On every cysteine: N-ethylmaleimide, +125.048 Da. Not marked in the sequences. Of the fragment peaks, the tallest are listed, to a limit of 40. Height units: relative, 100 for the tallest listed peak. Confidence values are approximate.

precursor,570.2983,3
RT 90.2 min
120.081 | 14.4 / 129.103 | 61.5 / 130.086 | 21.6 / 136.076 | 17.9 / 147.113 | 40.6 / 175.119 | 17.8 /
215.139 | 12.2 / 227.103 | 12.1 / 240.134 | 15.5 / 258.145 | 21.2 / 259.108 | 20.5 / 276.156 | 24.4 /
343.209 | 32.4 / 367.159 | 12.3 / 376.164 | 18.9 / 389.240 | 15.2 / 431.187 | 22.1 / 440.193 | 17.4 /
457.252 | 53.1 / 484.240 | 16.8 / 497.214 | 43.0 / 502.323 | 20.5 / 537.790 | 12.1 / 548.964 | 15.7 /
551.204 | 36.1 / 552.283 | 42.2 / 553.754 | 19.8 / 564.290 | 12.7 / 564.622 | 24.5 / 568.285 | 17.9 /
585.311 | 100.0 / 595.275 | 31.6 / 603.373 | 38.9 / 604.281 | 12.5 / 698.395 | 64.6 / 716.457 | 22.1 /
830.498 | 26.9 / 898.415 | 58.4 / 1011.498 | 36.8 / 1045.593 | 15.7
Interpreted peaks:
147.113: y_1+ +K
276.156: y_2+ +E
389.240: y_3+ +I
502.323: y_4+ +L
603.373: y_5+ +T
716.457: y_6+ +L
830.498: y_7+ +N
1045.593: y_9+ +SQ
551.204: b_4+
376.164: b_6++ +LS
440.193: b_7++ +Q
497.214: b_8++ +N
553.754: b_9++ +L
604.281: b_10++ +T
129.103: y_1-H2O+
130.086: y_1-NH3+
258.145: y_2-H2O+
367.159: b_6-H2O++
431.187: b_7-H2O++
595.275: b_10-H2O++
548.964: precursor-CH4SO+++
564.290: precursor-H2O+++
564.622: precursor-NH3+++
215.139: int(LT)
Hits:
* M(ox)HEHLSQNLTLIEK | 85%
* something unlisted | 15%
Precursor mass error: +6.8 ppm
Protein's organism: Drosophila melanogaster

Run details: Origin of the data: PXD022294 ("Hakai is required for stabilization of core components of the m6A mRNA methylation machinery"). Biological source: Drosophila melanogaster. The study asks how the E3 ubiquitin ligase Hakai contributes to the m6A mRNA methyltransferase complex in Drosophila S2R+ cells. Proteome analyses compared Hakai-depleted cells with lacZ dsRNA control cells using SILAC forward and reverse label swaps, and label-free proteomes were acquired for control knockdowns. Conditions of this sample: strain: S2R+; material: cells; genotype: control knockdown (lacZ dsRNA). Protease used: trypsin. MS instrument: Q Exactive Plus | fragmentation: HCD.